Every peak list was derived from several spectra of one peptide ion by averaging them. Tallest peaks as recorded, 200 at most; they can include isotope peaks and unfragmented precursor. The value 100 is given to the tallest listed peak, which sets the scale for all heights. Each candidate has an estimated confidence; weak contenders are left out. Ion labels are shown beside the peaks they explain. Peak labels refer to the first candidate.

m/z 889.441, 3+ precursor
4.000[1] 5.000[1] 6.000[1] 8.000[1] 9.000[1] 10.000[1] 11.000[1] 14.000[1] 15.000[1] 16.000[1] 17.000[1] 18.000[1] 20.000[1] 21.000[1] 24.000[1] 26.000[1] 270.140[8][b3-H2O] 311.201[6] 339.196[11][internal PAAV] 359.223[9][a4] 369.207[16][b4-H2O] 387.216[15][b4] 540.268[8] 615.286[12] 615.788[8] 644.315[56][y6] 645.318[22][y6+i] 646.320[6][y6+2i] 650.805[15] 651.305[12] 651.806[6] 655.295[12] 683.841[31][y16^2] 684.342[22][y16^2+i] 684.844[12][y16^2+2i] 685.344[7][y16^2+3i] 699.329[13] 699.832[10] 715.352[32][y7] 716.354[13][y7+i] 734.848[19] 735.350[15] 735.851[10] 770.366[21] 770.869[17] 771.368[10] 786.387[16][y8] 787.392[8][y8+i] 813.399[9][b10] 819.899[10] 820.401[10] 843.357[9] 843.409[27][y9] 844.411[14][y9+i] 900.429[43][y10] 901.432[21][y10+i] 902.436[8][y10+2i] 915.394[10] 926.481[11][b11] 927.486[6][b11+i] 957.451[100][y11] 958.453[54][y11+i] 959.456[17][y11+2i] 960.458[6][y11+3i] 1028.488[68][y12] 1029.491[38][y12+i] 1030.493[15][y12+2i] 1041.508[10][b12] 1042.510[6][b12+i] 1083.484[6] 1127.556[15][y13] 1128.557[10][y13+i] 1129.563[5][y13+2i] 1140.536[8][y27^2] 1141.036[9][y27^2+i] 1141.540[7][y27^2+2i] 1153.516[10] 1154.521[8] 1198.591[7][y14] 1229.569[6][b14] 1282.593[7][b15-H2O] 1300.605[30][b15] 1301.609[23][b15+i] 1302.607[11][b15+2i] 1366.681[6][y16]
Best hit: LSSVPSGGGAIDMGAPAAVAGGGAAPAEEAK
Match probability: 99%
PTMs: none | Source protein: Large ribosomal subunit protein P2B (RPP2B, O24415) | Protein positions: 62-92 | Protein's organism: Zea mays | Order not fixed by the main ion series: L1-V4, P5-A10, M13-G14, P16-A17, P26-K31

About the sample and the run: Organism of origin: Zea mays. How were the ions fragmented? By CID.